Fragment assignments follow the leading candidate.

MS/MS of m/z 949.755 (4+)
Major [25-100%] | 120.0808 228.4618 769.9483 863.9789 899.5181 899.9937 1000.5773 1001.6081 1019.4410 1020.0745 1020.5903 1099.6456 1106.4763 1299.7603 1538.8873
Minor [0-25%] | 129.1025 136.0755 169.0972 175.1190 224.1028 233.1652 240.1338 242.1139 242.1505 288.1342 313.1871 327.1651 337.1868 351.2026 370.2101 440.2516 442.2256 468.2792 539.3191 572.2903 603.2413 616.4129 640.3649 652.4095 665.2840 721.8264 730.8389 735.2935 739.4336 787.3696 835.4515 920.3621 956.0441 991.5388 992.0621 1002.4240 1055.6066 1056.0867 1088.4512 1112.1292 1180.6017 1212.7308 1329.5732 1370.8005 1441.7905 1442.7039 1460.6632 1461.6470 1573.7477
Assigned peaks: 120.0808 F immonium, 169.0972 internal PA, 175.1190 y1, 224.1028 internal SPG-18, 240.1338 internal PAA, 242.1139 internal SPG, 242.1505 internal LAG, 288.1342 b3-18, 313.1871 internal LAGA, 327.1651 internal PAAS, 440.2516 internal PAASL, 468.2792 internal PGSLL, 539.3191 internal PAASLV, 603.2413 b6-17, 616.4129 y5, 735.2935 b7, 769.9483 y15^2, 863.9789 y17^2, 956.0441 y19^2, 1000.5773 y9, 1002.4240 b10-17, 1019.4410 b10, 1020.0745 y21^2, 1099.6456 y10, 1106.4763 b11, 1112.1292 y23^2, 1212.7308 y11, 1299.7603 y12, 1329.5732 b14-18, 1370.8005 y13, 1460.6632 b15, 1538.8873 y15, 1573.7477 b16
Possible peptides:
1) ASFANEDGQVSPGSLLLAGAIAGMPAASLVTPADVIKTR, probability 99%
PTMs: none; Chemical formula: C166H275N45O54S; Calculated mass: 3794.9877 Da; Bonds covered: 16 of 38; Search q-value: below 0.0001; Protein match: Electrogenic aspartate/glutamate antiporter SLC25A13, mitochondrial (SLC25A13, Q9UJS0); Position in protein: 509-547; Neutral mass: 3794.991 Da; Order not shown by the fragments: A1-D7, G8-V10, P12-L15, L17-A18, G19-A20, I21-A22, G23-M24, P25-A26, T31-D34, V35-T38

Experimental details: The origin of the sample is Homo sapiens. Digestion enzyme: trypsin. Mass spectrometer Orbitrap Exploris 480, fragmentation HCD.